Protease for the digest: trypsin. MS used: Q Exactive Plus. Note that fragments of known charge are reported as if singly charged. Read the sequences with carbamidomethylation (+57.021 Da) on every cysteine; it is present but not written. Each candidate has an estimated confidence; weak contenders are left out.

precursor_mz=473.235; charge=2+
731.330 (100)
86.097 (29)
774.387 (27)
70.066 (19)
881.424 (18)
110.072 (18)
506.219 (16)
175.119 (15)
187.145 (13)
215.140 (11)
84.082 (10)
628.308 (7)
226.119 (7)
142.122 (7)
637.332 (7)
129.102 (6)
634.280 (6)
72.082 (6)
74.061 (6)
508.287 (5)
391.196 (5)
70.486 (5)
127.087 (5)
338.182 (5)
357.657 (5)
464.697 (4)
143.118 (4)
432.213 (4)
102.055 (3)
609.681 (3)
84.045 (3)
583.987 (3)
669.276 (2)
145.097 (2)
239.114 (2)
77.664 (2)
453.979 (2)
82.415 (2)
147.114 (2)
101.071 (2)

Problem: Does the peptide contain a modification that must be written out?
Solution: No.

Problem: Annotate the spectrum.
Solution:
mz,ion
175.119,y1
391.196,y3
506.219,y4
634.280,y5
731.330,y6
215.140,b2
357.657,y6-NH3²⁺
187.145,a2
226.119,PQ internal
70.066,immonium P
74.061,immonium T
84.045,immonium E-H2O
86.097,immonium L/I
101.071,immonium Q
102.055,immonium E

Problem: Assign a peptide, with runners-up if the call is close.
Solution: LTPQDSER
P(correct): 0.99

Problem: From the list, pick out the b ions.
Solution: b2.